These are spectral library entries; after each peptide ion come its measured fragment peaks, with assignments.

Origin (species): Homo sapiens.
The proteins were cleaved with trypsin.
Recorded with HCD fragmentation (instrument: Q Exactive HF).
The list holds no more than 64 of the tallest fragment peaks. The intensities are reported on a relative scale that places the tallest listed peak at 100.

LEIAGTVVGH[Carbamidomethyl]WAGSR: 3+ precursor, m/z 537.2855
102.055; 10.8% "imm(E)"
104.071; 27.1%
120.081; 100.0%
122.082; 17.3%
129.102; 27.5%
130.086; 10.2%
134.081; 14.6%
136.076; 58.2%
142.033; 12.0%
147.114; 14.5%
157.134; 14.4%
160.042; 55.4%
175.119; 29.0% "y1"
184.108; 10.0%
185.092; 17.3%
185.128; 12.1%
207.114; 17.2%
215.139; 63.7% "a2"
217.135; 26.3%
217.720; 10.5%
219.438; 22.7%
219.463; 22.1%
230.114; 16.5% "internal AGT"
231.138; 12.3%
243.134; 89.7% "b2"
249.123; 12.4%
250.120; 15.7%
251.070; 40.1%
258.137; 14.4%
260.197; 13.4%
269.084; 15.7%
278.116; 13.3%
288.203; 12.3%
299.062; 36.8%
311.171; 14.9%
325.147; 32.4%
348.195; 20.4%
382.212; 10.9%
385.687; 13.2% "y6(2+)"
390.209; 13.4% "y4"
399.729; 10.0%
414.200; 14.1% "y7(2+)"
416.156; 84.3%
445.223; 11.5%
446.204; 17.8%
463.732; 22.3% "y8(2+)"
483.257; 16.7%
513.272; 12.6% "y9(2+)"
514.072; 15.9%
519.211; 24.1%
521.785; 32.0%
565.306; 11.4%
576.291; 22.9% "y5"
592.305; 38.4% "y11(2+)"
613.367; 23.4%
627.819; 43.3% "y12(2+)"
684.359; 10.4% "y13(2+)"
684.870; 12.3%
770.379; 10.7% "y6"
798.448; 45.3%
827.395; 42.7% "y7"
926.463; 25.7% "y8"
945.518; 11.5%
1025.528; 10.6% "y9"
ID confidence: 0.90

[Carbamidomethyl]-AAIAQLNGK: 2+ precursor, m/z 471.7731
101.071; 57.1% "a1"
102.055; 6.3%
104.071; 8.5%
112.051; 20.7%
120.081; 9.5%
122.081; 5.5%
127.087; 10.3%
129.103; 29.2% "y1-H2O"
130.086; 8.6% "y1-NH3"
134.082; 11.1%
136.062; 28.1%
136.075; 7.2%
139.087; 5.3%
141.103; 4.0%
143.118; 11.6%
147.113; 17.1% "y1"
152.057; 5.8%
155.082; 8.7%
157.134; 5.8% "internal AI-CO"
158.093; 6.3%
167.094; 3.9%
169.134; 3.9%
172.108; 100.0% "a2"
175.119; 14.2%
177.102; 8.0%
185.128; 6.0% "internal AI"
186.124; 3.7% "y2-H2O"
197.129; 7.4%
200.103; 70.3% "b2"
201.087; 3.7%
204.135; 9.3% "y2"
215.139; 6.1%
217.927; 5.9%
217.947; 20.9%
217.972; 10.0%
218.094; 5.3%
218.101; 5.4%
228.135; 3.8% "internal LN"
244.165; 10.2%
268.166; 4.5%
301.151; 6.7% "y3-NH3"
301.187; 4.4%
308.090; 9.6%
312.048; 6.2%
313.187; 12.1% "b3"
318.177; 19.0% "y3"
329.192; 4.5%
363.712; 4.1% "y7-NH3(2+)"
373.208; 7.4%
386.686; 4.5%
414.235; 5.1% "y4-NH3"
431.265; 16.4% "y4"
439.735; 4.3%
449.898; 5.7%
462.239; 4.0%
542.297; 7.3% "y5-NH3"
559.324; 3.7% "y5"
612.348; 3.7%
613.337; 3.9% "y6-NH3"
630.358; 32.6% "y6"
701.402; 3.7%
726.416; 7.0% "y7-NH3"
743.445; 30.0% "y7"
814.477; 9.1% "y8"
ID confidence: 0.85

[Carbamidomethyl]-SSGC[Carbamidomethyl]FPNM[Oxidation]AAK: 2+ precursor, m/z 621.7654
112.051; 10.9%
117.066; 51.6% "a1"
120.081; 19.0% "imm(F)"
128.082; 7.6%
129.102; 10.7% "y1-H2O"
130.087; 9.6% "y1-NH3"
133.043; 15.8% "imm(C(cam))"
136.062; 7.9%
141.065; 13.3%
147.112; 14.6% "y1"
152.056; 4.3%
159.076; 18.2%
168.076; 5.0%
169.061; 5.9%
186.087; 59.6%
187.071; 41.0%
196.072; 5.2%
197.055; 20.7%
204.098; 20.2% "a2"
212.103; 6.5% "internal PN"
214.082; 62.5% "b2-H2O"
215.065; 5.1%
218.059; 10.1% "internal GC[Carbamidomethyl]"
218.150; 8.7% "y2"
226.082; 5.0%
232.093; 31.8% "b2"
261.119; 10.7% "a3"
271.103; 5.5% "b3-H2O"
280.112; 9.4%
289.114; 10.9% "b3"
289.186; 7.6% "y3"
295.140; 4.3%
302.173; 4.3%
305.092; 11.1% "internal SGC[Carbamidomethyl]"
306.141; 18.7%
313.114; 8.2%
315.074; 5.1%
358.135; 18.8%
372.223; 4.4% "y4-CH4SO"
404.121; 4.4%
421.150; 7.9% "a4"
430.174; 7.3% "internal PNM[Oxidation]A"
436.221; 5.8% "y4"
437.215; 4.6%
449.144; 12.6% "b4"
501.211; 7.1% "internal PNM[Oxidation]AA"
505.202; 4.7%
550.265; 8.9% "y5"
583.319; 47.2% "y6-CH4SO"
612.308; 5.4%
612.812; 10.6%
640.337; 5.9%
647.318; 100.0% "y6"
704.339; 14.2%
730.393; 20.6%
731.383; 8.9%
794.389; 31.9% "y7"
851.402; 4.3%
890.419; 7.9% "y8-CH4SO"
947.441; 31.5% "y9-CH4SO"
954.425; 11.2% "y8"
1011.440; 29.6% "y9"
1034.469; 6.8% "y10-CH4SO"
1098.463; 6.8% "y10"
ID confidence: 0.85

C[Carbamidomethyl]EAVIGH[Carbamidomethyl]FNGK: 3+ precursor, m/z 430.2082
104.071; 11.1%
110.072; 100.0% "imm(H)"
112.087; 6.8%
120.081; 5.7% "imm(F)"
122.082; 5.8%
129.102; 36.9% "y1-H2O"
130.086; 18.2% "y1-NH3"
133.043; 11.3% "a1"
134.081; 31.3%
136.076; 41.0%
138.066; 6.6%
143.118; 27.7%
147.113; 20.9% "y1"
156.077; 14.5%
167.093; 6.3%
171.113; 16.4%
173.129; 8.9%
173.961; 46.7%
175.119; 9.1%
181.086; 7.6%
183.113; 5.9%
186.124; 5.9% "y2-H2O"
187.108; 8.6% "y2-NH3"
199.054; 6.9%
199.181; 7.6%
201.123; 14.2%
204.134; 30.7% "y2"
218.460; 7.9%
219.472; 8.8%
254.150; 5.7%
261.156; 6.7%
262.085; 8.6% "a2"
265.118; 23.6%
267.108; 14.9%
279.969; 9.0%
285.174; 23.6%
293.114; 6.9%
293.990; 6.1%
295.103; 7.0%
297.977; 39.3%
309.975; 12.9%
319.198; 7.3%
330.167; 7.6% "y5(2+)"
331.143; 7.6%
340.691; 7.0%
358.678; 9.1% "y6(2+)"
359.027; 9.3%
360.029; 35.2%
384.024; 9.3%
385.256; 6.8%
386.181; 13.0%
394.151; 13.5%
412.161; 38.8%
412.229; 7.8%
415.221; 16.3% "y7(2+)"
432.280; 6.4%
465.250; 5.7% "y4"
488.284; 12.5%
500.271; 5.6% "y9(2+)"
569.338; 21.6%
688.405; 10.5%
698.386; 12.2%
716.341; 11.8% "y6"
829.432; 5.9% "y7"
ID confidence: 0.90